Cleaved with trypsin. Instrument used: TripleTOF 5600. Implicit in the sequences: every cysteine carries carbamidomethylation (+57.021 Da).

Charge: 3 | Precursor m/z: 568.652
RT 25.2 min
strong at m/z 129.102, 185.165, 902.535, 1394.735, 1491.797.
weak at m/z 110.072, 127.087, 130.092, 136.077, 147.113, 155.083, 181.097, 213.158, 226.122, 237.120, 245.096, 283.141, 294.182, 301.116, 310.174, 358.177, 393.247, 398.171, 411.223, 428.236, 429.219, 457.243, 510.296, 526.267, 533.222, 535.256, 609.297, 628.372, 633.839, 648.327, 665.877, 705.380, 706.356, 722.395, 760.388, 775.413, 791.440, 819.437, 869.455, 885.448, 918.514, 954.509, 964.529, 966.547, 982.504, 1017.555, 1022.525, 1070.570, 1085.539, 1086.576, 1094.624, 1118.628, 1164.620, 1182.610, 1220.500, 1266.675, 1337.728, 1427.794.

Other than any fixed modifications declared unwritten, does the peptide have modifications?
Affirmative: oxidation on M10.

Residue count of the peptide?
Residue count: 16.

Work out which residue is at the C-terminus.
K (lysine).

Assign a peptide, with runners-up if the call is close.
VIPGAGDKPM[Oxidation]IVVTYK, high, 99%

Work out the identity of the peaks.
* 127.087 = internal-PG-28
* 129.102 = y1-18
* 136.077 = immonium Y
* 147.113 = y1
* 155.083 = internal-PG
* 185.165 = a2
* 213.158 = b2
* 245.096 = internal-PM[Oxidation]
* 283.141 = internal-PGAG
* 301.116 = internal-GAGD
* 310.174 = y2
* 358.177 = internal-PM[Oxidation]I
* 411.223 = y3
* 510.296 = y4
* 633.839 = y11^2+
* 902.535 = y8-64
* 954.509 = a10
* 966.547 = y8
* 982.504 = b10
* 1094.624 = y9
* 1266.675 = y11
* 1337.728 = y12
* 1394.735 = y13
* 1427.794 = y14-64
* 1491.797 = y14

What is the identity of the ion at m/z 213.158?
The peak at m/z 213.158 is the ion b2, which here means the first 2 residues (VI), charge 1+.